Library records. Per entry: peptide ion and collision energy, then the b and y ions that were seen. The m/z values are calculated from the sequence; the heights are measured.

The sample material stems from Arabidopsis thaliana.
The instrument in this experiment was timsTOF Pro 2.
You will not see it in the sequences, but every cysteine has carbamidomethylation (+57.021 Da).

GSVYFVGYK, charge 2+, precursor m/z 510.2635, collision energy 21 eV
367.198	79	y3
466.266	31	y4
613.334	49	y5
776.398	100	y6
875.466	54	y7

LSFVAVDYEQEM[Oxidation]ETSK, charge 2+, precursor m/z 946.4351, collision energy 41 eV
518.297	64	b5
740.313	47	y6
868.372	100	y7
997.414	61	y8
1275.505	21	y10
1445.610	54	y12

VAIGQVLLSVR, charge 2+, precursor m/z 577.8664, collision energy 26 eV
361.219	73	y3
469.277	100	b5
474.303	48	y4
568.345	43	b6
587.388	47	y5
686.456	81	y6
814.515	72	y7
871.536	69	y8
984.620	94	y9
1055.657	77	y10

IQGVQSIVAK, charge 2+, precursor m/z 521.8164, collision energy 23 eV
242.150	63	b2
398.240	90	b4
517.334	63	y5
645.393	100	y6
726.414	87	b7
744.461	63	y7
801.483	83	y8
825.483	43	b8
929.541	59	y9

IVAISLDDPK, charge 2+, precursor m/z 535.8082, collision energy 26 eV
284.197	55	b3
359.193	53	y3
474.219	43	y4
587.304	34	y5
674.336	16	y6
787.420	54	y7
858.457	100	y8

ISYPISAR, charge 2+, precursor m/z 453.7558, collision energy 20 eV
333.188	37	y3
364.187	62	b3
446.272	45	y4
543.325	100	y5
706.388	49	y6
793.420	55	y7

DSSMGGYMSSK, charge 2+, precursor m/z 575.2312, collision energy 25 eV
290.098	51	b3
321.177	57	y3
421.139	5	b4
452.217	22	y4
535.182	35	b6
615.281	22	y5
672.302	41	y6
698.245	47	b7
729.324	100	y7
860.364	29	y8
947.396	26	y9

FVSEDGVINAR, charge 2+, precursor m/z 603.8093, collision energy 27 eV
247.144	37	b2
334.176	11	b3
473.283	54	y4
629.373	83	y6
734.336	55	b7
744.400	23	y7
847.420	18	b8
873.442	58	y8
960.474	100	y9
961.463	11	b9
1059.543	38	y10

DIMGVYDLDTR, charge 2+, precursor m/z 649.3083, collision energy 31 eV
276.167	86	y2
417.180	65	b4
504.278	100	y4
619.305	53	y5
782.368	52	y6
881.436	39	y7
938.458	93	y8
1069.498	42	y9

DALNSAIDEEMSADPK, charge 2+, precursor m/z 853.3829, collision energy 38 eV
359.193	100	y3
414.198	18	b4
517.262	62	y5
572.267	93	b6
777.345	62	y7
800.378	61	b8
906.387	58	y8
1021.414	44	y9
1058.464	16	b10
1134.498	62	y10
1189.504	56	b11
1205.535	42	y11
1292.568	62	y12

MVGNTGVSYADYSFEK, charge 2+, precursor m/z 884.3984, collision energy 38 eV
423.224	70	y3
503.228	92	b5
560.250	62	b6
659.318	58	b7
673.319	100	y5
859.383	41	y7
1022.447	44	y8
1109.479	71	y9
1208.547	40	y10
1265.568	39	y11

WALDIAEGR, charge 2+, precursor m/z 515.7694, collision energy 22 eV
371.208	66	b3
432.220	88	y4
545.304	60	y5
660.331	42	y6
773.415	100	y7
844.452	78	y8

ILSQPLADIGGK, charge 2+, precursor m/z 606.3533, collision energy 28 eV
261.156	63	y3
442.266	75	b4
489.267	16	y5
723.440	56	b7
770.441	100	y8
838.467	96	b8
898.499	75	y9
985.531	64	y10
1098.615	55	y11